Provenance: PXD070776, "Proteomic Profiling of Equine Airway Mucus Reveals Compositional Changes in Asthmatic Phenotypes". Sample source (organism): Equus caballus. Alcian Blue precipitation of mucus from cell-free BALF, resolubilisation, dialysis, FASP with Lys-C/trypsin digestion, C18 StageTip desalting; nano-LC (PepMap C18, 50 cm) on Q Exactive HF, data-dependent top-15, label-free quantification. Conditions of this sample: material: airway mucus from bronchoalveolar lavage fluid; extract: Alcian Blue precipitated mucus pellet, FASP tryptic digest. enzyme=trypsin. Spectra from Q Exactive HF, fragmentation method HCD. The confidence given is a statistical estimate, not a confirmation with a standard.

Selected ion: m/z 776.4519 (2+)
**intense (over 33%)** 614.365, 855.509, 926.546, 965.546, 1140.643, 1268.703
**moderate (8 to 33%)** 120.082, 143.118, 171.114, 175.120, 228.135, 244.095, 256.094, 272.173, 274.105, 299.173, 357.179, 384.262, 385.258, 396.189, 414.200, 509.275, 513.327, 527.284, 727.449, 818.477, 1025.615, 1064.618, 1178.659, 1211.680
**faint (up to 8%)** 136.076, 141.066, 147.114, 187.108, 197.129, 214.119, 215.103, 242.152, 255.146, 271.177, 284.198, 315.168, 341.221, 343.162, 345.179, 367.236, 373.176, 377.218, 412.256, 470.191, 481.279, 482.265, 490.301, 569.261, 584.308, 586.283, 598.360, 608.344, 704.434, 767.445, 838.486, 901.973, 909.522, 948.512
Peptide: LGLGADVAQITGALPR
Reliability: 99%
Next best: none
Calculated mass: 1550.8780 Da; Matched intensity: 67%
Interpreted peaks: [(175.120, "y1"), (272.173, "y2"), (385.258, "y3"), (614.365, "y6"), (727.449, "y7"), (855.509, "y8"), (926.546, "y9"), (1025.615, "y10"), (1140.643, "y11"), (1211.680, "y12"), (1268.703, "y13"), (171.114, "b2"), (284.198, "b3"), (341.221, "b4"), (412.256, "b5"), (527.284, "b6"), (255.146, "y2-NH3"), (838.486, "y8-NH3"), (909.522, "y9-NH3"), (509.275, "b6-H2O"), (608.344, "b7-H2O"), (143.118, "a2"), (384.262, "a5"), (767.445, "precursor-H2O++"), (187.108, "internal DV-CO"), (215.103, "internal DV"), (228.135, "internal GLG"), (242.152, "internal QI"), (244.095, "internal GAD"), (299.173, "internal VAQ"), (343.162, "internal GADV"), (357.179, "internal LGAD"), (414.200, "internal DVAQ")]
Likely interfering peptide: GTDVNVFNTILTTR (2+), giving b3 274.105, b4 373.176, y3 377.218, y4 490.301, b6 586.283, y6 704.434, y7 818.477, y8 965.546, y9 1064.618, y10 1178.659